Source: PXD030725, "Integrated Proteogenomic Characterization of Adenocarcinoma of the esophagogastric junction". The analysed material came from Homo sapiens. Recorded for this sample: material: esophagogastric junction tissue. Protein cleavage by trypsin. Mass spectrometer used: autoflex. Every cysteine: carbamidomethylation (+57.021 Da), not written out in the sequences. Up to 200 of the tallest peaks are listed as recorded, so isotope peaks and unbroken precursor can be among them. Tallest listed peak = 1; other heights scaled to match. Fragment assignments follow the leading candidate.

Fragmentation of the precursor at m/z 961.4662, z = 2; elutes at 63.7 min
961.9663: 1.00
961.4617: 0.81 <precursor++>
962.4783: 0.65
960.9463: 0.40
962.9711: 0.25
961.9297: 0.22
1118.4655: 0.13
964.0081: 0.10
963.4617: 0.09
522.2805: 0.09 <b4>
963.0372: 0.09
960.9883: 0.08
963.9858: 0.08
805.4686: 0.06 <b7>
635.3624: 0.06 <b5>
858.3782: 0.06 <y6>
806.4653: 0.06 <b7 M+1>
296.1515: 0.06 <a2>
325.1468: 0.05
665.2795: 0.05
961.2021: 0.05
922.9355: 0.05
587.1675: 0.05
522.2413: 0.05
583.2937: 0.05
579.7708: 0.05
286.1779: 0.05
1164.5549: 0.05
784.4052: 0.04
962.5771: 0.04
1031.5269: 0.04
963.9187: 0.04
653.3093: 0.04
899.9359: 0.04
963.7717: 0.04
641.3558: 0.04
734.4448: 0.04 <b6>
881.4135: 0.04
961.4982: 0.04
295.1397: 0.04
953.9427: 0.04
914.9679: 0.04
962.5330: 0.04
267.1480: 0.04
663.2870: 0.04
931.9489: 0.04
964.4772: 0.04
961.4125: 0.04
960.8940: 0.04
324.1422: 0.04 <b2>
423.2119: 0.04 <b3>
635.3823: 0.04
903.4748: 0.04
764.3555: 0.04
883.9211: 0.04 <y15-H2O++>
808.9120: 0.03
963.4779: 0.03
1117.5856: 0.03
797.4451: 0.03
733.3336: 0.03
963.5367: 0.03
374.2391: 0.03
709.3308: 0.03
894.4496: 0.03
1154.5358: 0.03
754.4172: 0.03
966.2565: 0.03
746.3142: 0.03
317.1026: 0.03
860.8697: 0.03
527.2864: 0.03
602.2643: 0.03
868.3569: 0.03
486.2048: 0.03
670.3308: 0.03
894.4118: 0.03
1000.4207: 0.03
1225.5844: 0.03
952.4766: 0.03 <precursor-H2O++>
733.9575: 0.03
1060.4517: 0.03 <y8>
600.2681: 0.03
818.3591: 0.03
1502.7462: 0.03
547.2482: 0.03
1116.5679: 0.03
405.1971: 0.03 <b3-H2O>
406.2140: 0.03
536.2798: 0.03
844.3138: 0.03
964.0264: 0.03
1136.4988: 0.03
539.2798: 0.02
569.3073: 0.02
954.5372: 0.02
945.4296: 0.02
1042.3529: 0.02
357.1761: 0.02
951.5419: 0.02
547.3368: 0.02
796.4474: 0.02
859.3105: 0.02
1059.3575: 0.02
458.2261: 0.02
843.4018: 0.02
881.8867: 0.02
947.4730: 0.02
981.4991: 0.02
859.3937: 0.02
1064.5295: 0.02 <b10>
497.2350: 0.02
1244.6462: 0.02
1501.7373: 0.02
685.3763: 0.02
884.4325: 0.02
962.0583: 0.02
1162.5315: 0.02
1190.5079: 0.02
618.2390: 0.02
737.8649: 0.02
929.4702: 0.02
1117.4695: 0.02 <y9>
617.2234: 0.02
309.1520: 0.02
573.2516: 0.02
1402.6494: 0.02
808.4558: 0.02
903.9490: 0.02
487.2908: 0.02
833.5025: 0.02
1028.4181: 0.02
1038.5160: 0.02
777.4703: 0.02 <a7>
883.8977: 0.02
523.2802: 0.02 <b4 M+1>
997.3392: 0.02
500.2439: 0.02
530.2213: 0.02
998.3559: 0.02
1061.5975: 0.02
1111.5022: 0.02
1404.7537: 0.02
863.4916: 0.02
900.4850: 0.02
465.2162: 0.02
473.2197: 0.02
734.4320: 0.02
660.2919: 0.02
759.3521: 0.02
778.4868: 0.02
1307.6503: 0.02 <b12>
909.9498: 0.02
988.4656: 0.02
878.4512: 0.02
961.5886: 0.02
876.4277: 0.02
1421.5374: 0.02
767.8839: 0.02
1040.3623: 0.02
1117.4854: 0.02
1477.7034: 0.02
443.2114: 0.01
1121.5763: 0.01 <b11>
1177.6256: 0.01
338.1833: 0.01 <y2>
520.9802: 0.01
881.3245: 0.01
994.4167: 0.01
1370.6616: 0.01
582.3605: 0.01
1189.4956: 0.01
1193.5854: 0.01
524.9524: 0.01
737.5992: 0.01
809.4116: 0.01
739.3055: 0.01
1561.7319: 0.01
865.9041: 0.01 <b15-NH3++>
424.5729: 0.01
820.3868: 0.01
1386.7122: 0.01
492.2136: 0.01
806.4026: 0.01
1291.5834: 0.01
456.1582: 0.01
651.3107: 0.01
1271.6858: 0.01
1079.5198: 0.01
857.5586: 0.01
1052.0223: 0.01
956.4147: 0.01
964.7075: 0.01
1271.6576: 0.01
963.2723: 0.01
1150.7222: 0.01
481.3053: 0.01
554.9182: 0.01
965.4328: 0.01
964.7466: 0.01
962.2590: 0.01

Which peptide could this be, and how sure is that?
HWVVIVAGSN[+0.9840]GWYNYR (very strong)

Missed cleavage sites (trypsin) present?
No, none.

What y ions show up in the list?
y2, y6, y8 and y9.